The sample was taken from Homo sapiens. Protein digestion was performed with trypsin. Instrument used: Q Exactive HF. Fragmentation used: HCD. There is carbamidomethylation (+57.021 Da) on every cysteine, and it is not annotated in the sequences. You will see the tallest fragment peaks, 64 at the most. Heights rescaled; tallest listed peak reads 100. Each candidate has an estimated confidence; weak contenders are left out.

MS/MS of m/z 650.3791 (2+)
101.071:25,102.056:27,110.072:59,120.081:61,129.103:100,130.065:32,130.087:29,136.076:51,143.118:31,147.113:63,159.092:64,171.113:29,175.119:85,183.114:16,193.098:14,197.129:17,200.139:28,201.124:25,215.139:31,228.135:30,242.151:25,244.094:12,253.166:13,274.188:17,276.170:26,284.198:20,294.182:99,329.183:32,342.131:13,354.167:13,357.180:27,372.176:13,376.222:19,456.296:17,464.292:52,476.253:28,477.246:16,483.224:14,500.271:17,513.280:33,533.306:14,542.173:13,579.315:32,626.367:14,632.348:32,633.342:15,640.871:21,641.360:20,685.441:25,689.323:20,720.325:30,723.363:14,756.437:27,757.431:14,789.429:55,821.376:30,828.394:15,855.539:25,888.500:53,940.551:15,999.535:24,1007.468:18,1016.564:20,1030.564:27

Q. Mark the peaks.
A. 147.113 is y1 +K; 376.222 is y3 +TQ; 513.280 is y4 +H; 626.367 is y5 +I; 789.429 is y6 +Y; 888.500 is y7 +V; 1016.564 is y8 +Q; 171.113 is b2 +GL; 284.198 is b3 +L; 129.103 is y1-H2O; 130.087 is y1-NH3; 999.535 is y8-NH3; 500.271 is y8-NH3++; 143.118 is a2; 101.071 is Q immonium; 110.072 is H immonium; 136.076 is Y immonium

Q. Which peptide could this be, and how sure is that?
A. GLLQVYIHTQK, probability 0.99

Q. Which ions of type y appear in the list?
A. y1, y3, y4, y5, y6, y7 and y8.

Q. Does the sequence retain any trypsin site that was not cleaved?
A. No missed sites.

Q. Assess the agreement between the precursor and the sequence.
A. The expected m/z is 650.3746, making the error +6.9 ppm.

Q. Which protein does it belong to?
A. Ribosomal RNA small subunit methyltransferase NEP1 (EMG1, Q92979), residues 104 to 114.